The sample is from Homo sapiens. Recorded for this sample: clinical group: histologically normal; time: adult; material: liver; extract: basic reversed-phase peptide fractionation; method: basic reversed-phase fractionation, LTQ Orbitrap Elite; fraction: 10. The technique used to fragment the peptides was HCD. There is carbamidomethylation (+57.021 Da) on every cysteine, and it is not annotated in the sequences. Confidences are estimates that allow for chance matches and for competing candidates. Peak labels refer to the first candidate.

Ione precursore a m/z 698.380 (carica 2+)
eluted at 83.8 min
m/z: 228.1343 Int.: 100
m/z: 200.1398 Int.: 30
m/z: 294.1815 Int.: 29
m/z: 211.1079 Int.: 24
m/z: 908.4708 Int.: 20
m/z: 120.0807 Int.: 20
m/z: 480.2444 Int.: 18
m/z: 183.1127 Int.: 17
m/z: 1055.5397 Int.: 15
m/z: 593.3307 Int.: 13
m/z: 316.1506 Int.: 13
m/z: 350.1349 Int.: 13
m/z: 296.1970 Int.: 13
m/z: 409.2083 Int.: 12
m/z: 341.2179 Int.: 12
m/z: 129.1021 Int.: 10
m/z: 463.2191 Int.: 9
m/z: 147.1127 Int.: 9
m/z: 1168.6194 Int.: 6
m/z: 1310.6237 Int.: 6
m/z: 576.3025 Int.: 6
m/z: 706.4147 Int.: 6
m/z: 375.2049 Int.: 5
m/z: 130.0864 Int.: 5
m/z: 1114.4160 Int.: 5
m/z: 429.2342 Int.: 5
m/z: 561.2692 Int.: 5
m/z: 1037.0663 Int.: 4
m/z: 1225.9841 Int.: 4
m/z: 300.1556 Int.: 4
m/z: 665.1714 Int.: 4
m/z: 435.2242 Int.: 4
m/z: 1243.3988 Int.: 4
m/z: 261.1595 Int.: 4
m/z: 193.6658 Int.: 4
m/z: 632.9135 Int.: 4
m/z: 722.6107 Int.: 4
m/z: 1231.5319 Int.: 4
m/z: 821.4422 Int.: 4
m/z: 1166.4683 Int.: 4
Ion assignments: 147.11 -> y1, 294.18 -> y2, 409.21 -> y3, 480.24 -> y4, 593.33 -> y5, 706.41 -> y6, 821.44 -> y7, 908.47 -> y8, 1055.54 -> y9, 1168.62 -> y10, 228.13 -> b2, 341.22 -> b3, 129.10 -> y1-H2O, 130.09 -> y1-NH3, 463.22 -> y4-NH3, 576.30 -> y5-NH3, 211.11 -> b2-NH3, 200.14 -> a2, 261.16 -> internal IF, 300.16 -> internal LAD, 316.15 -> internal SDI, 350.13 -> internal FSD, 375.20 -> internal NIF, 429.23 -> internal SDIL, 120.08 -> Imm-F
Best hit: LNIFSDILADFK 0.99
Modified residues: none
Calculated mass: 1394.7446 Da
Bonds covered: 10 of 11
Protein match: 4-aminobutyrate aminotransferase, mitochondrial (ABAT, P80404)
Position in protein: 489-500
Precursor neutral mass: 1394.745 Da
Residues whose order the peaks leave open: L1-N2